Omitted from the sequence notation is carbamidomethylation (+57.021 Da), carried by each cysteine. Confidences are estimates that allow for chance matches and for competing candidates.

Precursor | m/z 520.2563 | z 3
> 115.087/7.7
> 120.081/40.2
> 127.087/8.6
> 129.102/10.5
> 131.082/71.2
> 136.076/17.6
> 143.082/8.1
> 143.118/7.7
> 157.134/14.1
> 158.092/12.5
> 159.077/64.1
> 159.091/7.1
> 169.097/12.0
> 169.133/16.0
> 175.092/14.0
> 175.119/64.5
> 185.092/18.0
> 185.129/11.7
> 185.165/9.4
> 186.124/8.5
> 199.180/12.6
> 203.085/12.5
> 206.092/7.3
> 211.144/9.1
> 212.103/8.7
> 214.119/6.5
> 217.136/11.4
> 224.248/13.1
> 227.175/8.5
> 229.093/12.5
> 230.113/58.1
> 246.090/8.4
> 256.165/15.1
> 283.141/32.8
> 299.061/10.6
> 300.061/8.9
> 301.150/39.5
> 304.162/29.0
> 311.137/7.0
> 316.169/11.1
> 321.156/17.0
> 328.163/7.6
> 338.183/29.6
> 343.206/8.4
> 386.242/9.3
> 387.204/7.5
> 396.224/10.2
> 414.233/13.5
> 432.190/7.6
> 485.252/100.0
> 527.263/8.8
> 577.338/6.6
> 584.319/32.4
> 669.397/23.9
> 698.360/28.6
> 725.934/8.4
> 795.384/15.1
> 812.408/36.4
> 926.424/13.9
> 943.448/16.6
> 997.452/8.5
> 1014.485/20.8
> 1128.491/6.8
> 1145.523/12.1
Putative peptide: SAAAIMAMNNVFYR [99%]
Mods: none; Backbone bonds with an ion: 12 of 13; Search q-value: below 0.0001; Organism: Streptomyces peucetius
Interpreted peaks:
175.119: y1 +R
338.183: y2 +Y
485.252: y3 +F
584.319: y4 +V
698.360: y5 +N
812.408: y6 +N
943.448: y7 +M
1014.485: y8 +A
1145.523: y9 +M
159.077: b2 +SA
230.113: b3 +A
301.150: b4 +A
414.233: b5 +I
158.092: y1-NH3
321.156: y2-NH3
795.384: y6-NH3
926.424: y7-NH3
997.452: y8-NH3
1128.491: y9-NH3
212.103: b3-H2O
283.141: b4-H2O
396.224: b5-H2O
527.263: b6-H2O
131.082: a2
386.242: a5
115.087: internal AA-CO
143.082: internal AA
157.134: internal AI-CO
175.092: internal MA-CO
185.129: internal AI
186.124: internal NV-CO
203.085: internal MA
214.119: internal NV
229.093: internal NN
246.090: internal MN
256.165: internal AAI
311.137: internal FY
316.169: internal AIM
328.163: internal NNV
387.204: internal AAIM
120.081: Imm-F
136.076: Imm-Y

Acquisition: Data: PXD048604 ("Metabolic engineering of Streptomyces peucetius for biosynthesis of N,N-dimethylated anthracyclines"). Species sampled: Streptomyces peucetius subsp. caesius. Proteolysis was carried out with trypsin. The fragmentation method was HCD, and the measurements were made on Q Exactive HF.